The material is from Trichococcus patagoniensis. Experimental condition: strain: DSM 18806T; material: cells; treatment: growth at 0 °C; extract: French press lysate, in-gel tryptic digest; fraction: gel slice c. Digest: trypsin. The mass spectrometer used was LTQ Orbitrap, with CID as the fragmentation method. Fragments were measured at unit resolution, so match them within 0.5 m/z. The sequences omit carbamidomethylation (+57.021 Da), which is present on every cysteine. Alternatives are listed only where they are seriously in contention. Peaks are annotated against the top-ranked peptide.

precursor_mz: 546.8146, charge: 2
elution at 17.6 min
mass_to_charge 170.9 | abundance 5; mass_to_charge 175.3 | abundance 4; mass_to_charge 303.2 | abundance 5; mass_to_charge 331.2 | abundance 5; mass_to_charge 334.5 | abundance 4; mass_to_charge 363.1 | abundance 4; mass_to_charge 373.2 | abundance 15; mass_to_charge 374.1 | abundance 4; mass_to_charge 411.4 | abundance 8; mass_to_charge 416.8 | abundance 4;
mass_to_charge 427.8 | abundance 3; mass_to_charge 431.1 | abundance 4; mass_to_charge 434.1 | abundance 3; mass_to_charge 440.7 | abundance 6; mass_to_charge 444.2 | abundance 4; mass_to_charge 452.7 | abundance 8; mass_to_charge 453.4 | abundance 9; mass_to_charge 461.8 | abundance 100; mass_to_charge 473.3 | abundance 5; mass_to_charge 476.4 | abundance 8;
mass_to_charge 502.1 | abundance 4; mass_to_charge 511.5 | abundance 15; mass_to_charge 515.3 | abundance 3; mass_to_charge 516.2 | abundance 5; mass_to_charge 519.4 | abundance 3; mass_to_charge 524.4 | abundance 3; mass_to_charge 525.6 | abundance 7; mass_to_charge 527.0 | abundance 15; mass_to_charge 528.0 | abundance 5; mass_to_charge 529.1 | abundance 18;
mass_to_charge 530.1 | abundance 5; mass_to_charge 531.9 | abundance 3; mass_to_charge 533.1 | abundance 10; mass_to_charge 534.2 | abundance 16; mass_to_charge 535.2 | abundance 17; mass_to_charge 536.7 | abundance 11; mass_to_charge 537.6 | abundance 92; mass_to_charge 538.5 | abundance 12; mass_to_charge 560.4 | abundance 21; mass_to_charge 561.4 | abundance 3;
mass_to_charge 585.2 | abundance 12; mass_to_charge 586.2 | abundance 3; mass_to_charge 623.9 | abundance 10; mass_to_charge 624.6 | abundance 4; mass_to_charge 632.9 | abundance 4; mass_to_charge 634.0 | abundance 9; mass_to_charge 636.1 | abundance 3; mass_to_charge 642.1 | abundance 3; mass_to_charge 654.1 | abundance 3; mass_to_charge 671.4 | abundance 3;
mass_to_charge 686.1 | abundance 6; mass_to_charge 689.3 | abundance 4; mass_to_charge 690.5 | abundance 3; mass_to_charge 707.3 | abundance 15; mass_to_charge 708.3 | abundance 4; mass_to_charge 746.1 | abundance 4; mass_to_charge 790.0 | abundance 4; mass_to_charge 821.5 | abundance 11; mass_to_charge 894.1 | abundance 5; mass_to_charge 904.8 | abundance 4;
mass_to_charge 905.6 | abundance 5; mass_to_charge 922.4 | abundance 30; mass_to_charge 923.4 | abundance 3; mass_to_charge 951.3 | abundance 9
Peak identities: 303.2: y2 +KR; 473.3: y4 +GI; 560.4: y5 +S; 707.3: y6 +F; 821.5: y7 +N; 411.4: y7++; 922.4: y8 +T; 461.8: y8++; 511.5: y9++ +V; 170.9: b2 +AV; 533.1: b5 +TNF; 689.3: y6-H2O; 515.3: b5-H2O; 516.2: b5-NH3; 537.6: precursor-H2O++; 561.4: y5 isotope; 708.3: y6 isotope; 923.4: y8 isotope
Putative peptide: AVTNFSGIKR (near certain)
Elemental formula: C48H81N15O14
Monoisotopic mass: 1091.6087 Da
Matched intensity: 53%
Bonds covered: 7 of 9
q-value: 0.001
Organism: Trichococcus patagoniensis
Order not fixed by the main ion series: G7-I8, K9-R10